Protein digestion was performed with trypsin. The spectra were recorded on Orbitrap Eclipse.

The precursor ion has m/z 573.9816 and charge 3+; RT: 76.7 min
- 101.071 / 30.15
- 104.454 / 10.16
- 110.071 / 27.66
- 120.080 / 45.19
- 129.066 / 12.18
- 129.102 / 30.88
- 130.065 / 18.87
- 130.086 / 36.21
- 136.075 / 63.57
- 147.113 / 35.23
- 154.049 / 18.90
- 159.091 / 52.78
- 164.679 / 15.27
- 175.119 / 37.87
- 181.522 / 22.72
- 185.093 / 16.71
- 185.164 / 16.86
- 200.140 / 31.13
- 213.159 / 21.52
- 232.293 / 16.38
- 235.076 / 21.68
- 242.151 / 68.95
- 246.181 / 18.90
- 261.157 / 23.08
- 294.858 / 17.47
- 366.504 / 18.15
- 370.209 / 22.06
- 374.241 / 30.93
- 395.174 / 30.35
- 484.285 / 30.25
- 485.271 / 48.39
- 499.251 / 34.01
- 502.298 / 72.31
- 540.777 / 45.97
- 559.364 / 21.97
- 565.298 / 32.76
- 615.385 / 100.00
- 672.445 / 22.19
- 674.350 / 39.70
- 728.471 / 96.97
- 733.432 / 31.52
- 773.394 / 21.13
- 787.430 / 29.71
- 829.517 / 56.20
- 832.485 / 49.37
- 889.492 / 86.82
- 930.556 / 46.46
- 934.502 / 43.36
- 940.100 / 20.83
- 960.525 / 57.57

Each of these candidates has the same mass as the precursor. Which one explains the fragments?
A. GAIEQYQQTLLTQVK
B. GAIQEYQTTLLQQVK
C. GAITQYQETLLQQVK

B (GAIQEYQTTLLQQVK). b and y ions matched: 7 for A, 12 for B and 9 for C.

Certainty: near certain, 99%
Marked peaks:
y1	147.113
y2	246.181
y3	374.241
y4	502.298
y5	615.385
y6	728.471
y7	829.517
y8	930.556
b2	129.066
b3	242.151
b4	370.209
b5	499.251
y1-H2O	129.102
y1-NH3	130.086
y4-H2O	484.285
y4-NH3	485.271
y13-H2O++	787.430
a2	101.071
Y immonium	136.075